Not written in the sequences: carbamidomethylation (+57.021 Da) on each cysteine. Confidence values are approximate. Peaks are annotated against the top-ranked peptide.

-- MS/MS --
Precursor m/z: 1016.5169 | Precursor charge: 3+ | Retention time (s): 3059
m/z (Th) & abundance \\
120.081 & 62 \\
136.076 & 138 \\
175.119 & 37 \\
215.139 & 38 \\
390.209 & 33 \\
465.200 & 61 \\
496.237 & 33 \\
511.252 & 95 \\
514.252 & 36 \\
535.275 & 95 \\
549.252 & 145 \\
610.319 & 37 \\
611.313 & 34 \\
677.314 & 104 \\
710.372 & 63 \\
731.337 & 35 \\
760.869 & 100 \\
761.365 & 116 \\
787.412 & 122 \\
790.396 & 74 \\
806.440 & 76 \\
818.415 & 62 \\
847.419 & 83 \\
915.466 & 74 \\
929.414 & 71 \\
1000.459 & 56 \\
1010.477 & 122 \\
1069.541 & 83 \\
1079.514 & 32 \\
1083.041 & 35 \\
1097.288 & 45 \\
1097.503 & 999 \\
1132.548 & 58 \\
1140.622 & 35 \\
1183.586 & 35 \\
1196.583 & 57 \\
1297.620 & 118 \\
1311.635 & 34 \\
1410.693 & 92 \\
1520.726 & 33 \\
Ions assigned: {"175.119": "y1+ +R", "390.209": "y3+ +SQ", "929.414": "y7+", "1000.459": "y8+ +A", "1097.503": "y9+ +P", "549.252": "y9++", "1196.583": "y10+ +V", "1297.620": "y11+ +T", "1410.693": "y12+ +I", "1520.726": "b14-H2O+", "760.869": "b14-H2O++", "761.365": "b14-NH3++", "215.139": "int IT", "120.081": "imm(F)", "136.076": "imm(Y)"}
Sequence: [Carbamyl]-ETAEAYLGQPVKHAVITVPAYFNDSQR
Match confidence: 90%
Other contenders: n/a
Molecular formula: C136H207N37O43 | Monoisotopic mass: 3046.5148 Da | Share of listed intensity explained: 57% | Bond coverage: 8 of 26 | Source protein: Heat shock 70 kDa protein 6 (HSPA6, P17066)

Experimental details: The sample under study is from Homo sapiens. Enzyme: trypsin. Fragmentation was done with HCD.